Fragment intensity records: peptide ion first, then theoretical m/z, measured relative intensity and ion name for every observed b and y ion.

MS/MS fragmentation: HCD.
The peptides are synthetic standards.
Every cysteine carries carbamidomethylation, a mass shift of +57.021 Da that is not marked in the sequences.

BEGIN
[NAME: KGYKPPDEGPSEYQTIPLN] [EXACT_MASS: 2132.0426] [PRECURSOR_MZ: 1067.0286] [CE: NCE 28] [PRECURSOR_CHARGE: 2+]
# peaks
- 133.061 (100) (y1);
- 246.145 (700) (y2);
- 343.198 (10000) (y3);
- 349.187 (400) (b3);
- 456.282 (600) (y4);
- 477.282 (2300) (b4);
- 574.335 (300) (b5);
- 643.307 (200) (b12^2);
- 724.838 (400) (b13^2);
- 786.414 (600) (b7);
- 788.868 (900) (b14^2);
- 839.391 (2400) (b15^2);
- 895.933 (4800) (b16^2);
- 915.457 (600) (b8);
- 944.460 (600) (b17^2);
- 972.479 (200) (b9);
- 1001.002 (800) (b18^2);
- 1285.606 (300) (b12);
- 1448.669 (100) (b13)
END

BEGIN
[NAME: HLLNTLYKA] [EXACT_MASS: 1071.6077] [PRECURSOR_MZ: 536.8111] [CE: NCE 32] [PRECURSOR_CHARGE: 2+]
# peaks
- 218.150 (9302) (y2);
- 251.150 (10000) (b2);
- 290.166 (400) (b5^2);
- 346.708 (200) (b6^2);
- 364.234 (1801) (b3);
- 381.213 (3401) (y3);
- 478.277 (1500) (b4);
- 494.297 (400) (y4);
- 579.325 (6602) (b5);
- 595.345 (600) (y5);
- 692.409 (7798) (b6);
- 709.388 (1100) (y6);
- 822.472 (6401) (y7);
- 855.472 (6499) (b7);
- 935.556 (3201) (y8)
END

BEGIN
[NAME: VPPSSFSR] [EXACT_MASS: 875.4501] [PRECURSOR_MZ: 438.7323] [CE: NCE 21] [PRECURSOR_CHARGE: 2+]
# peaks
- 197.128 (2700) (b2);
- 340.672 (900) (y6^2);
- 389.198 (10000) (y7^2);
- 583.283 (200) (y5);
- 680.336 (7300) (y6);
- 777.389 (300) (y7)
END

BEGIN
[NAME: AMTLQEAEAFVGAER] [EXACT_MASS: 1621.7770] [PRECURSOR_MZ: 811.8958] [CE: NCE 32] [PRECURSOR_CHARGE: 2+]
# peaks
- 175.119 (1400) (y1);
- 203.085 (3101) (b2);
- 304.133 (5498) (b3);
- 375.199 (500) (y3);
- 417.217 (700) (b4);
- 432.220 (4700) (y4);
- 531.289 (2700) (y5);
- 545.275 (400) (b5);
- 603.791 (200) (y11^2);
- 660.333 (200) (y12^2);
- 674.318 (500) (b6);
- 678.357 (3799) (y6);
- 745.355 (300) (b7);
- 749.394 (5400) (y7);
- 874.398 (200) (b8);
- 878.437 (5298) (y8);
- 945.435 (100) (b9);
- 949.474 (8901) (y9);
- 1078.516 (10000) (y10);
- 1206.575 (7798) (y11);
- 1319.659 (1700) (y12);
- 1420.707 (1300) (y13)
END

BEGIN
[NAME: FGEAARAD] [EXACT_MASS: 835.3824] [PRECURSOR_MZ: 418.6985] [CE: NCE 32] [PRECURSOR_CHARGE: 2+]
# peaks
- 134.045 (1200) (y1);
- 205.097 (1600) (b2);
- 334.140 (500) (b3);
- 361.183 (500) (y3);
- 432.220 (1801) (y4);
- 503.257 (4399) (y5);
- 632.300 (3799) (y6);
- 689.321 (10000) (y7)
END

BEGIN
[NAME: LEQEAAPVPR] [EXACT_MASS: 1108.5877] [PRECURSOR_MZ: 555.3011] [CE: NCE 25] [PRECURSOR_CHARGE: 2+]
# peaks
- 243.134 (3501) (b2);
- 272.172 (2800) (y2);
- 371.193 (2100) (b3);
- 371.240 (200) (y3);
- 434.238 (4800) (y8^2);
- 468.293 (10000) (y4);
- 498.759 (400) (y9^2);
- 500.235 (1200) (b4);
- 539.330 (5498) (y5);
- 571.272 (1200) (b5);
- 610.367 (6099) (y6);
- 642.309 (1600) (b6);
- 739.410 (4900) (y7);
- 838.430 (500) (b8);
- 867.468 (5000) (y8);
- 996.511 (500) (y9)
END

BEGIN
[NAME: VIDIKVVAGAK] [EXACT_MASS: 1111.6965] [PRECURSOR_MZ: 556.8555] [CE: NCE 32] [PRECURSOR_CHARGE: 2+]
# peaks
- 147.113 (1200) (y1);
- 213.160 (2800) (b2);
- 218.150 (400) (y2);
- 275.171 (700) (y3);
- 328.187 (5098) (b3);
- 336.724 (900) (y7^2);
- 346.208 (1500) (y4);
- 393.266 (2300) (y8^2);
- 441.271 (400) (b4);
- 445.277 (1801) (y5);
- 450.779 (4800) (y9^2);
- 507.321 (4500) (y10^2);
- 544.345 (3799) (y6);
- 569.366 (200) (b5);
- 668.434 (600) (b6);
- 672.440 (5200) (y7);
- 767.503 (200) (b7);
- 785.524 (2700) (y8);
- 838.540 (200) (b8);
- 895.561 (200) (b9);
- 900.551 (10000) (y9);
- 966.598 (200) (b10);
- 1013.635 (800) (y10)
END